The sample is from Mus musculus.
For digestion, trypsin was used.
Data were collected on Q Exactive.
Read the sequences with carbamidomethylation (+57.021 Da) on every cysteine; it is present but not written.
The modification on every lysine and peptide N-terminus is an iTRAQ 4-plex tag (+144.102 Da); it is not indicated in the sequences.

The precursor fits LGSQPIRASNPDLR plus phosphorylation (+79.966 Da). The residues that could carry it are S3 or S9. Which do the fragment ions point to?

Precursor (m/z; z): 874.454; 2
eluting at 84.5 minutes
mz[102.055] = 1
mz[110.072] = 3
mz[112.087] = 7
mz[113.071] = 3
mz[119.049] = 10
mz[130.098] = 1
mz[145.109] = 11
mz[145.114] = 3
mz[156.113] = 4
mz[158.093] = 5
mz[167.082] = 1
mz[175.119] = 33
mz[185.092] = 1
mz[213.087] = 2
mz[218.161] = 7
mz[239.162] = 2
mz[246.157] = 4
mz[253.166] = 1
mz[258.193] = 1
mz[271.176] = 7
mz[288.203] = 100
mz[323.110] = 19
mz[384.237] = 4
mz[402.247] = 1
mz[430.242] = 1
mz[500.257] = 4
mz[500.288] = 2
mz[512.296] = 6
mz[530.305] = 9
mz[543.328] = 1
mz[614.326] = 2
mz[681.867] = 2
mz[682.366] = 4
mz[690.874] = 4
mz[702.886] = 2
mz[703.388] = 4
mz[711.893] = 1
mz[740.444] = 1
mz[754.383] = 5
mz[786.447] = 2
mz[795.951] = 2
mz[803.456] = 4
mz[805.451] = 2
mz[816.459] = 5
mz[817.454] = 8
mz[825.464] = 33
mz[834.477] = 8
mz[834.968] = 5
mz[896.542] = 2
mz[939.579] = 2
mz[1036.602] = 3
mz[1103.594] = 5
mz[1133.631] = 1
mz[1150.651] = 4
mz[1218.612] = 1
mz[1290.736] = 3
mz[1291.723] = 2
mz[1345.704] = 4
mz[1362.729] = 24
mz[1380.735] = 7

The evidence from b3 at 402.247, b4 at 530.305 and b7 at 896.542 fits S9 and not S3. S9 carries the modification: LGSQPIRAS(ph)NPDLR.

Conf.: 99%
Fragment ions: {"y1": 175.119, "y2": 288.203, "y4": 500.288, "y5": 614.326, "y10": 1218.612, "b1": 258.193, "b3": 402.247, "b4": 530.305, "b6": 740.444, "b7": 896.542, "y1-NH3": 158.093, "y2-NH3": 271.176, "y7-H3PO4": 754.383, "b3-H2O": 384.237, "b4-H2O": 512.296, "b9-H3PO4": 1036.602, "b10-H3PO4": 1150.651, "b12-H3PO4": 1362.729, "b12-H3PO4 2+": 681.867, "prec-H3PO4 2+": 825.464, "PD-CO internal": 185.092, "PD internal": 213.087, "imm R-NH3": 112.087, "tag ion": 145.109}